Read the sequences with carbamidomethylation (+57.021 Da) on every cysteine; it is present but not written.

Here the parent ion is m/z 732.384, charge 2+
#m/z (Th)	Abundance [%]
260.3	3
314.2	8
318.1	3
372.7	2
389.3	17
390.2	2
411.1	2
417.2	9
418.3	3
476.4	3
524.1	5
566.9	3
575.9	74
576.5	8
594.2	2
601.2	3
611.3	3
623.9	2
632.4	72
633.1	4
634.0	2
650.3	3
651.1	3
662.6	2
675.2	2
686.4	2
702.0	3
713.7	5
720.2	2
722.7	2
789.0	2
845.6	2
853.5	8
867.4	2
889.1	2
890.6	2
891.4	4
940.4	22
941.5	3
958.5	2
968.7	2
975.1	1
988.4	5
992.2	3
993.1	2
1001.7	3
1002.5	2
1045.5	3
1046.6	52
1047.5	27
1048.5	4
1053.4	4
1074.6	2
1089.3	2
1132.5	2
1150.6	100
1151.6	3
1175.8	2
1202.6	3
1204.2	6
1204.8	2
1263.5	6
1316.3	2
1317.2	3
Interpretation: AELPISDYVTDLK, probability 99%
Modifications: none
Monoisotopic mass: 1462.7555 Da
Share of listed intensity explained: 60%
Cleavages seen: 8 of 12
Measured neutral mass: 1462.753 Da
Labelled peaks: y10 = 1150.6; y10^2 = 575.9; y11^2 = 632.4; y8 = 940.4; y7 = 853.5; b3 = 314.2; y11 = 1263.5; b5 = 524.1; b9 = 988.4; y9 = 1053.4; b6 = 611.3; y8 M+1 = 941.5; y10 M+1 = 1151.6; y2 = 260.3; y4 = 476.4; y6-18 = 720.2; b10 = 1089.3

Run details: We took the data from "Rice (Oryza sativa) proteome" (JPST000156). The sample was sourced from Oryza sativa. Recorded for this sample: material: undifferentiated cultured cells; extract: tryptic digest. Proteolysis was carried out with trypsin. MS used: LTQ Orbitrap. Fragment tolerance: 0.5 m/z.